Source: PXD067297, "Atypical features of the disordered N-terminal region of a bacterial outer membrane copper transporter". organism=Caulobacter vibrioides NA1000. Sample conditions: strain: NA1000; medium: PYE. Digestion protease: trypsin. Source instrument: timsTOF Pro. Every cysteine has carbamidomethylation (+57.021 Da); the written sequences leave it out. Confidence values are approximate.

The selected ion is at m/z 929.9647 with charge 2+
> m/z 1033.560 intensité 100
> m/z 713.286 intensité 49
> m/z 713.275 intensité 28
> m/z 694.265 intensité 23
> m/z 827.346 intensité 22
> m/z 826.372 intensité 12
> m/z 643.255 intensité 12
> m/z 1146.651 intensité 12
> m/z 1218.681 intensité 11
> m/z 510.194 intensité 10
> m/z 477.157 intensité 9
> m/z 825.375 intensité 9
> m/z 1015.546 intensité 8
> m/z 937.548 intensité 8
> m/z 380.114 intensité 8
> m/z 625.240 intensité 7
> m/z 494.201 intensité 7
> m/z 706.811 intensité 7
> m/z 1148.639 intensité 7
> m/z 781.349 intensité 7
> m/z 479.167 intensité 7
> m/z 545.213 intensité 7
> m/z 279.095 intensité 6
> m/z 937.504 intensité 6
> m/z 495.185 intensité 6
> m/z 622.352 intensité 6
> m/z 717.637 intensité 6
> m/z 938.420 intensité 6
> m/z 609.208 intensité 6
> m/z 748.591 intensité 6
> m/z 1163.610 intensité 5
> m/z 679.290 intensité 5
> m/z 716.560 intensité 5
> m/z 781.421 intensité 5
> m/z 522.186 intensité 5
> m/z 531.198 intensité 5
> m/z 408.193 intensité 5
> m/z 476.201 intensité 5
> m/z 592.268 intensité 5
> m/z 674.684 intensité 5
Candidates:
* DYQ[Deamidated]SFAIPGVASTFNLK | likely
Neutral mass: 1857.915 Da
Annotated peaks: b2+ 279.095; b4-H2O+ 477.157; y5+ 622.352; b6+ 713.275; y10-H2O+ 1015.546; y10+ 1033.560; y11+ 1146.651